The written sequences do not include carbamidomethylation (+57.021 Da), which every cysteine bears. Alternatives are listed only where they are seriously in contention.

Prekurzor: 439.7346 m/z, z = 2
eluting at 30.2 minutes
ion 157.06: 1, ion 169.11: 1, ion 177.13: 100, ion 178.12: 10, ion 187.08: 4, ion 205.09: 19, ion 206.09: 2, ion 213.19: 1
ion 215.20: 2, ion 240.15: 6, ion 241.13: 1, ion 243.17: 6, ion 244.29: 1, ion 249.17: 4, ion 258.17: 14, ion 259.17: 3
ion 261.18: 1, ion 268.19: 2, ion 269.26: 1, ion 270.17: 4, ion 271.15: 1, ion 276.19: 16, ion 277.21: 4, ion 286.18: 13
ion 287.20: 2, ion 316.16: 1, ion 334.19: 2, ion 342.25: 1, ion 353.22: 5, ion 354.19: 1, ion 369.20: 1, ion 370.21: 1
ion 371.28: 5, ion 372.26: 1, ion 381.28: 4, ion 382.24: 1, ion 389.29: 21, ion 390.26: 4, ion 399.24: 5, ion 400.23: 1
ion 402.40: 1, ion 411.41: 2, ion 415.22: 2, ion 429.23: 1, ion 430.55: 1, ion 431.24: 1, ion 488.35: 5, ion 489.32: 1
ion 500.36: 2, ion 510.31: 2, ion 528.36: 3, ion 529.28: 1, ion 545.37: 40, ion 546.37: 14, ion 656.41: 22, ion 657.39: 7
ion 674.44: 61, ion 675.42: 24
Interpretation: GFEGVLEK [99%]
Mods: none | Chemical formula: C40H63N9O13 | Monoisotopic mass: 877.4545 Da | Precursor error: +0.1 ppm | Matched intensity: 76% | Neutral mass: 877.455 Da | Order taken from the database: G1-F2, E7-K8
Fragment matches:
177.13 a2+
187.08 b2-H2O+
205.09 b2+
258.17 y2-H2O+
276.19 y2+
371.28 y3-H2O+
389.29 y3+
390.26 y3+ isotope
488.35 y4+
489.32 y4+ isotope
528.36 y5-NH3+
529.28 y5-NH3+ isotope
545.37 y5+
546.37 y5+ isotope
656.41 y6-H2O+
674.44 y6+
675.42 y6+ isotope

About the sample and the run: Recorded for this sample: organism: enrichment culture (Acetobacterium wieringae and Comamonas sp.); material: cells; medium: H2/bicarbonate minimal medium; treatment: isoprene; time: 10 days. Digestion enzyme: trypsin. Spectra were recorded on Orbitrap Fusion Lumos using HCD fragmentation. Fragment tolerance: 0.5 m/z.